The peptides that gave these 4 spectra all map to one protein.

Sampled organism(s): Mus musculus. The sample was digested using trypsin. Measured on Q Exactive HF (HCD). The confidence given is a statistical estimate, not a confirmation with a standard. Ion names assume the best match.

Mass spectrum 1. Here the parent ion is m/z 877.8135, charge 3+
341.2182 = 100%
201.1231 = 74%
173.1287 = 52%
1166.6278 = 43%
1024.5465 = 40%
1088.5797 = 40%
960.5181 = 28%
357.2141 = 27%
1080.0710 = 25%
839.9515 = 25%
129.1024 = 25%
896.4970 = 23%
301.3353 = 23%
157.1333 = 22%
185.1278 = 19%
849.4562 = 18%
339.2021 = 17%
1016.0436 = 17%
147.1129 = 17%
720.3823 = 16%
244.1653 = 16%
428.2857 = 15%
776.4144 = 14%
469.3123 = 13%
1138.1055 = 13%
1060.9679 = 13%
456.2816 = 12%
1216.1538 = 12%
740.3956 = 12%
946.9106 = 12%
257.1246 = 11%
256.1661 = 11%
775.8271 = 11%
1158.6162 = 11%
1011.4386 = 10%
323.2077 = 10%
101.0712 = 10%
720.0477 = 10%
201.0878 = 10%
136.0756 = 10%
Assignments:
- 147.11: y1+ +K
- 244.17: y2+ +P
- 341.22: y3+ +P
- 469.31: y4+ +K
- 740.40: y12++
- 839.95: y14++ +QA
- 896.50: y15++ +L
- 960.52: y16++ +Q
- 1024.55: y17++ +Q
- 1088.58: y18++ +Q
- 1138.11: y19++ +V
- 1166.63: y20++ +G
- 1216.15: y21++ +V
- 201.12: b2+ +SL
- 357.21: b4+ +VG
- 456.28: b5+ +V
- 129.10: y1-H2O+
- 323.21: y3-H2O+
- 1016.04: y17-NH3++
- 1080.07: y18-NH3++
- 339.20: b4-H2O+
- 173.13: a2+
- 428.29: a5+
- 256.17: internal-VGV
- 257.12: internal-QQ
- 101.07: imm. Q
- 136.08: imm. Y
Top hit: SLVGVQQQLQAFNTYRTVEKPPK
Conf.: near certain, 99%

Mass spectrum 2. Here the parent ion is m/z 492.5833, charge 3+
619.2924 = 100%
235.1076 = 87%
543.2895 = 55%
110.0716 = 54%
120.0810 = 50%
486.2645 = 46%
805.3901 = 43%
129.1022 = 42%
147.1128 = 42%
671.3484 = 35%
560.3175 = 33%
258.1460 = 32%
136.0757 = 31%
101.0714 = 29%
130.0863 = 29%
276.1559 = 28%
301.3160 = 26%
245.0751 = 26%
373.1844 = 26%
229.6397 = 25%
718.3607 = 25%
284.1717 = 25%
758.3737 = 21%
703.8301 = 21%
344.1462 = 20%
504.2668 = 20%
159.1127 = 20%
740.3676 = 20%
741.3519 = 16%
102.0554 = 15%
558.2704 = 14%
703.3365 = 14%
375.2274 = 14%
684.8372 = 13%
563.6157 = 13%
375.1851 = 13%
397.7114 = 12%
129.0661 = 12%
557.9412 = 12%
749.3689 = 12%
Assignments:
- 147.11: y1+ +K
- 276.16: y2+ +E
- 375.23: y3+ +V
- 504.27: y4+ +E
- 619.29: y5+ +D
- 718.36: y6+ +V
- 805.39: y7+ +S
- 373.18: b3+ +SRE
- 486.26: b4+ +I
- 543.29: b5+ +G
- 671.35: b6+ +Q
- 758.37: b7+ +S
- 129.10: y1-H2O+
- 130.09: y1-NH3+
- 258.15: y2-H2O+
- 740.37: b7-H2O+
- 741.35: b7-NH3+
- 245.08: internal-DE
- 344.15: internal-VDE
- 101.07: imm. Q
- 102.06: imm. E
Top hit: SREIGQSVDEVEK
Conf.: near certain, 99%

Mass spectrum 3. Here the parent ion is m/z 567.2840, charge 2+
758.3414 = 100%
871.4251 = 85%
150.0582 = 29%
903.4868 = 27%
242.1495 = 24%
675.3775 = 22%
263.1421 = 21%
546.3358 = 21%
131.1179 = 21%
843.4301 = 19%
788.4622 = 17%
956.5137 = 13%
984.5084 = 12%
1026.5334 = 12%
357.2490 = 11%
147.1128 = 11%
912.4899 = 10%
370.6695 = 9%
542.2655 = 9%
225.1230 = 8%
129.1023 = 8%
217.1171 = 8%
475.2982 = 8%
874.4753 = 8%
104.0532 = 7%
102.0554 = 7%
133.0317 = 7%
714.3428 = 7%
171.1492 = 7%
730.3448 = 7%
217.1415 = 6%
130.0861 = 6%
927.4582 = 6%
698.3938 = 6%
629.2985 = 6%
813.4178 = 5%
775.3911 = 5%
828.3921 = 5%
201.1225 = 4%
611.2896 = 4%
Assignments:
- 150.06: y1+ +M
- 263.14: y2+ +L
- 542.27: b5+
- 629.30: b6+ +S
- 758.34: b7+ +E
- 871.43: b8+ +L
- 984.51: b9+ +L
- 611.29: b6-H2O+
- 370.67: b7-H2O++
- 730.34: a7+
- 843.43: a8+
- 956.51: a9+
- 102.06: imm. E
- 104.05: imm. M
Top hit: NREAASELLM
Conf.: near certain, 99%

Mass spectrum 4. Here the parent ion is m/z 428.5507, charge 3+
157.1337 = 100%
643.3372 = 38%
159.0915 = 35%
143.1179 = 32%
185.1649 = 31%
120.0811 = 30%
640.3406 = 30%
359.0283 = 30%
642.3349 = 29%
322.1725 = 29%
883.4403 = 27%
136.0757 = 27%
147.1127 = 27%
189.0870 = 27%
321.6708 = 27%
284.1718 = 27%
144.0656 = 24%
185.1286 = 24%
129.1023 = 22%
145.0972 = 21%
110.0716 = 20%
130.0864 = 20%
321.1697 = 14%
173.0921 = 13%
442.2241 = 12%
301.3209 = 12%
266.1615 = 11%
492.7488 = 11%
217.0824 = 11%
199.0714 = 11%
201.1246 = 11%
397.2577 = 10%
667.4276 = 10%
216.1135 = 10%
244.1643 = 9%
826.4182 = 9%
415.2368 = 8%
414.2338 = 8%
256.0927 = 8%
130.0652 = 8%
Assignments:
- 147.11: y1+ +K
- 284.17: y2+ +H
- 397.26: y3+ +L
- 640.34: y5+ +NE
- 826.42: y6+ +W
- 883.44: y7+ +G
- 442.22: y7++
- 492.75: y8++ +T
- 185.13: b2+ +AL
- 129.10: y1-H2O+
- 130.09: y1-NH3+
- 266.16: y2-H2O+
- 157.13: a2+
- 189.09: internal-DT-CO
- 199.07: internal-DT-H2O
- 217.08: internal-DT
- 110.07: imm. H
- 159.09: imm. W
Top hit: ALDTGWNELHK
Conf.: near certain, 99%

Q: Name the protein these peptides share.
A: Spectrin beta chain, non-erythrocytic 1 (Sptbn1, Q62261).